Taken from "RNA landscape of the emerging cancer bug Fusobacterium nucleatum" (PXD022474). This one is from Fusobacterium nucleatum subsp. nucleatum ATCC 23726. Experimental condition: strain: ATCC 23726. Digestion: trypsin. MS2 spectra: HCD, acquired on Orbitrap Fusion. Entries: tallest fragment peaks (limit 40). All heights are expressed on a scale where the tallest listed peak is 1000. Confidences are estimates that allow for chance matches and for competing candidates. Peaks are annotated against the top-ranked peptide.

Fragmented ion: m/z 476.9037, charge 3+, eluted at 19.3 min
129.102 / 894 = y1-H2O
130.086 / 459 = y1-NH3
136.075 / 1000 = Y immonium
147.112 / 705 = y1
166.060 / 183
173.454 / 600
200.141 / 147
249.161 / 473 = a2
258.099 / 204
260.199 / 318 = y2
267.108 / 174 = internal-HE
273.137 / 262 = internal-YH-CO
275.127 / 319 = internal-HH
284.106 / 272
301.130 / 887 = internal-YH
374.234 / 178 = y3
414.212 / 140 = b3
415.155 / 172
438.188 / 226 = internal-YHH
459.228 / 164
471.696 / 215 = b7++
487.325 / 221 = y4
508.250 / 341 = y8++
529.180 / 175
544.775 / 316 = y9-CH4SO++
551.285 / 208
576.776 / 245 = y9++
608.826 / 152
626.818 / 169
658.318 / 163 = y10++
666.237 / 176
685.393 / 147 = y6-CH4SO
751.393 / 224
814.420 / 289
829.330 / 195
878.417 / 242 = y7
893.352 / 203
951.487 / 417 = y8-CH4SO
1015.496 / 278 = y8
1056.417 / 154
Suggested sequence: IYHHEM(ox)DINIK, near certain, 99%
Modified residues: oxidation on M6 | Molecular formula: C63H97N17O19S | Error: +1.8 ppm | Intensity explained: 70% | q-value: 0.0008 | From protein: arsenite-transporting ATPase (HMPREF0397_1651, D5REL6) | Observed mass: 1427.689 Da | Stretches of unproven order: E5-D7